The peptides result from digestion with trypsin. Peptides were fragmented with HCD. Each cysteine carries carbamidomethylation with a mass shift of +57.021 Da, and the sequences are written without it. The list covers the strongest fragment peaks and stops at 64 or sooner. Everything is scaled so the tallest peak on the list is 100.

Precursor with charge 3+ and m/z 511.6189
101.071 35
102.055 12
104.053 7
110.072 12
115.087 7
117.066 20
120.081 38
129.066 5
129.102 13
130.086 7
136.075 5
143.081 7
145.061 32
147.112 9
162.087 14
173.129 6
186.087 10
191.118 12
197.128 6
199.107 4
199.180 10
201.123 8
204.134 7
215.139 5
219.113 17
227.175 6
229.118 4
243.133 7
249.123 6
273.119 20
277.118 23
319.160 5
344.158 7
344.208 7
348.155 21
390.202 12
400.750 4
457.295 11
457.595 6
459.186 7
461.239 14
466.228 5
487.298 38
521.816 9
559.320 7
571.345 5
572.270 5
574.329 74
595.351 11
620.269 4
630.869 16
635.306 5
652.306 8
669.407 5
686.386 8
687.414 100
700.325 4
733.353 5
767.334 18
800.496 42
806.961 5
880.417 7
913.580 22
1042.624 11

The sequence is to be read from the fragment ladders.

Neutral mass 1531.835 Da (precursor m/z 511.6189, 3+).

Here is the y series, read from the C-terminus and starting from water plus a proton (19.018):
y1 147.112: +128.094 = K
y(n) 487.298: +340.186 = a gap, left open
y(n) 574.329: +87.031 = S
y(n) 687.414: +113.085 = L/I
y(n) 800.496: +113.082 = L/I
y(n) 913.580: +113.084 = L/I
y(n) 1042.624: +129.044 = E
Last y ion to MH+: 490.22 = a gap, left open

From a start of one proton (1.007), the b ions read from the N-terminal end:
b2 145.061: +144.054 = a gap that may be G + S (this step gives no order)
b3 273.119: +128.058 = Q
b4 344.158: +71.039 = A
b6 620.269: +276.111 = a gap that may be E + F (this step gives no order)
b7 733.353: +113.084 = L/I

b 344.158 plus y 1042.624 differs from the neutral mass plus two protons by 147.07 = F

Reading, N- to C-terminus: <144.054>QAFELLLS<340.186>K (unresolved stretches are given as masses). Any L could be I.

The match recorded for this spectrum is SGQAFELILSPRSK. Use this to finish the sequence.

Gap 144.054 -> SG (144.053)
Gap 340.186 -> PRS (340.186)
The whole peptide comes to 1531.836 Da, against 1531.835 measured.

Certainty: near certain, 99%
Peak annotations: 147.112 (y1) | 487.298 (y4) | 574.329 (y5) | 687.414 (y6) | 344.208 (y6++) | 800.496 (y7) | 400.750 (y7++) | 913.580 (y8) | 457.295 (y8++) | 1042.624 (y9) | 521.816 (y9++) | 595.351 (y10++) | 630.869 (y11++) | 145.061 (b2) | 273.119 (b3) | 344.158 (b4) | 620.269 (b6) | 733.353 (b7) | 129.102 (y1-H2O) | 130.086 (y1-NH3) | 669.407 (y6-H2O) | 686.386 (y12-NH3++) | 117.066 (a2) | 173.129 (int. LS-CO) | 186.087 (int. GQ) | 191.118 (int. AF-CO) | 199.180 (int. LI-CO) | 201.123 (int. LS) | 215.139 (int. EL-CO) | 219.113 (int. AF) | 227.175 (int. LI) | 243.133 (int. EL) | 249.123 (int. FE-CO) | 277.118 (int. FE) | 348.155 (int. AFE) | 390.202 (int. FEL) | 461.239 (int. AFEL) | 101.071 (imm Q) | 102.055 (imm E) | 120.081 (imm F)